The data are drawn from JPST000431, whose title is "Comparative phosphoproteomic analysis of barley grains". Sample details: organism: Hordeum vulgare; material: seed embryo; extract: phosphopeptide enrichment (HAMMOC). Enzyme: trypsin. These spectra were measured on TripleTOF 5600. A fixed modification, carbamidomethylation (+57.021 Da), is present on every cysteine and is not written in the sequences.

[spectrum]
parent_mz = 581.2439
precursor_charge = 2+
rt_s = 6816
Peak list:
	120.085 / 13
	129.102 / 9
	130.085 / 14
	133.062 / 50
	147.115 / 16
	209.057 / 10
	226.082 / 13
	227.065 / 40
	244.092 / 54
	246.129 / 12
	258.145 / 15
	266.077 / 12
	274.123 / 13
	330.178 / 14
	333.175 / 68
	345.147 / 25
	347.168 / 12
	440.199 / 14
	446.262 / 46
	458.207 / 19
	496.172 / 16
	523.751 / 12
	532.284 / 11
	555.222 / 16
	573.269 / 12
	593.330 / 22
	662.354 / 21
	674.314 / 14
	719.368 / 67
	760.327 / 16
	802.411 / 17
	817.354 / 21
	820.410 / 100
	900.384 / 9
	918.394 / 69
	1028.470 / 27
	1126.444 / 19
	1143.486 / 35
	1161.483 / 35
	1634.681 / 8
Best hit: DQTGS[+79.9663]FLGEK 99%
Elemental formula: C46H73N12O21P | Calculated mass: 1160.4751 Da | Bonds covered: 7 of 9 | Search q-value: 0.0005 | Neutral mass: 1160.473 Da | Residues the ladder does not order: D1-Q2, G8-E9
Annotation: y1 +K (147.12), y3 +GE (333.18), y4 +L (446.26), y5 +F (593.33), y6 +S[+79.9663] (760.33), y7 +G (817.35), y8 +T (918.39), b2 +DQ (244.09), b3 +T (345.15), y1-H2O (129.10), y1-NH3 (130.09), y2-H2O (258.15), y6-H3PO4 (662.35), y7-H3PO4 (719.37), y8-H3PO4 (820.41), y8-H2O (900.38), b2-H2O (226.08), b2-NH3 (227.07), p (1161.48)